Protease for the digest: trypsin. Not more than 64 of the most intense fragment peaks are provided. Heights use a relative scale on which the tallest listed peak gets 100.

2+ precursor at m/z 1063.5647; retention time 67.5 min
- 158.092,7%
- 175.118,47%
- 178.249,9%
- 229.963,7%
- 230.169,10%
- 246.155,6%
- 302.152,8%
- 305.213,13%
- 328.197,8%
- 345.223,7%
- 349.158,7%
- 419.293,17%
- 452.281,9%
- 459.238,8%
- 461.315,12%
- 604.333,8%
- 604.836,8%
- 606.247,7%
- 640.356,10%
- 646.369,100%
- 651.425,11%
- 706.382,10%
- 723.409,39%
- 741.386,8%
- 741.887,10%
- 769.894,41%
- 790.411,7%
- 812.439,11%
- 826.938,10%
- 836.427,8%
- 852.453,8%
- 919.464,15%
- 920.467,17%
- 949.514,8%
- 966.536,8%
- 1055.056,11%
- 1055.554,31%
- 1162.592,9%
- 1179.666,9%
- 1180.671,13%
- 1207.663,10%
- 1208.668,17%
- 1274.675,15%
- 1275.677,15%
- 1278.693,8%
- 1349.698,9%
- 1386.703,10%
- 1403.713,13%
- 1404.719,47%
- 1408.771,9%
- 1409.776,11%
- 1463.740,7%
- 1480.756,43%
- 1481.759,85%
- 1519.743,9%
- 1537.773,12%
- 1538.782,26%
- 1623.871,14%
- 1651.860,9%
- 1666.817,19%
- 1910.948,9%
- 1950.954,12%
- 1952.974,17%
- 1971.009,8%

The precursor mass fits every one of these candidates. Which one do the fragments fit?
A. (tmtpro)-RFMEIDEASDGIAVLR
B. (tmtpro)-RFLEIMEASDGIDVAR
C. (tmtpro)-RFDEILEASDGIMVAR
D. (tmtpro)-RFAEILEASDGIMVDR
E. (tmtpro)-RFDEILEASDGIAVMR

C: (tmtpro)-RFDEILEASDGIMVAR.

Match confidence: 99%
Fragment ions: y6 (646.37) | y1 (175.12) | b10 (1480.76) | b3 (723.41) | y9 iso1 (920.47) | y9 (919.46) | y12 iso1 (1275.68) | y12 (1274.68) | a7 iso1 (1180.67) | tag ion (305.21) | y13 (1403.71) | b11 (1537.77) | b1 (461.32) | precursor-NH3^2 (1055.06) | b3-NH3 (706.38) | b7 (1207.66) | a7 (1179.67) | GIM internal (302.15) | y3-NH3 (328.20) | y4-NH3 (459.24) | b4 (852.45) | b8 (1278.69) | y1-NH3 (158.09) | b10-NH3 (1463.74) | y3 (345.22) | y2 (246.16)